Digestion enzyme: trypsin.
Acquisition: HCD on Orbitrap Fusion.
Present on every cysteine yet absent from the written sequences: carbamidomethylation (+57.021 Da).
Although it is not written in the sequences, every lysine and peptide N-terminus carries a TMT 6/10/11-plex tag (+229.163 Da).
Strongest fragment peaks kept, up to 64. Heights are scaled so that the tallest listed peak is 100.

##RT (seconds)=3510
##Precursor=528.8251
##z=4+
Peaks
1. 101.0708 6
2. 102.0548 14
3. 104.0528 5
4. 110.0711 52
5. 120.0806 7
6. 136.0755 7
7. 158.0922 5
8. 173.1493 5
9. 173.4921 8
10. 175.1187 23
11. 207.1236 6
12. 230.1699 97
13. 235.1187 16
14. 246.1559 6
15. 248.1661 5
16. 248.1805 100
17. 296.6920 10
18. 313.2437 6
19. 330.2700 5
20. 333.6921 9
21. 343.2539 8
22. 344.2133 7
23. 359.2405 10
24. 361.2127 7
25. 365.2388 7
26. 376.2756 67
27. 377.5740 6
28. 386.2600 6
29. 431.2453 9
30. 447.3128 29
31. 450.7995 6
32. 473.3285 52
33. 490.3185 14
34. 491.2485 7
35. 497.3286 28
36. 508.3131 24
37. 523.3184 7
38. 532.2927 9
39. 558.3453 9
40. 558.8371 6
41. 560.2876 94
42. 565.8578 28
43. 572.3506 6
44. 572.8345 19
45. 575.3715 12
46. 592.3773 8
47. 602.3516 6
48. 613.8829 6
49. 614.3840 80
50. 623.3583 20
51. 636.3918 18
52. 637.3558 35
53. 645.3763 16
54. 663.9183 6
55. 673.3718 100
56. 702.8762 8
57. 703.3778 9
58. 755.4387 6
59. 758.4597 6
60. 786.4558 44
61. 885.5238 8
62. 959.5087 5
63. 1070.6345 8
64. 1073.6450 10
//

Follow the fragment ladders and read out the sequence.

With m/z 528.8251 and charge 4+, the precursor has a neutral mass of 2111.271 Da.

The y ions, taken from the C-terminus, build up from water plus a proton (19.018):
y1 376.2756: +357.2578 = K(+229.16)
y2 473.3285: +97.0529 = P
y3 636.3918: +163.0633 = Y
Delta mass, final y ion to intact peptide (MH+): 1475.89 = an open gap

The b ladder begins at 1.007 (a proton) and is read from the N-terminus:
b1 344.2133: +343.2060 = N with the terminal +229.16
b2 431.2453: +87.0320 = S
b3 560.2876: +129.0423 = E
b4 673.3718: +113.0842 = L/I
b5 786.4558: +113.0840 = L/I
b6 885.5238: +99.0680 = V

Between the cleavages of b 885.5238 and y 636.3918, by the precursor mass: 591.37 = an open gap

Partial sequence: NSELLV[gap 591.37]YPK. Read L as L or I.

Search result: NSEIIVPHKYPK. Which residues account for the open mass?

Gap 591.37 -> PHK[TMT6plex] (591.370)
Whole peptide: calculated 2111.271 Da, measured 2111.271.

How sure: secure
Marked peaks: [(376.28, "y1"), (473.33, "y2"), (636.39, "y3"), (497.33, "y4++"), (565.86, "y5++"), (377.57, "y5+++"), (614.38, "y6++"), (663.92, "y7++"), (344.21, "b1"), (431.25, "b2"), (560.29, "b3"), (673.37, "b4"), (786.46, "b5"), (885.52, "b6"), (532.29, "a3"), (645.38, "a4"), (758.46, "a5"), (207.12, "internal-PH-CO"), (235.12, "internal-PH"), (592.38, "internal-PHK"), (755.44, "internal-PHKY"), (102.05, "immonium E"), (110.07, "immonium H"), (136.08, "immonium Y"), (230.17, "tag ion")]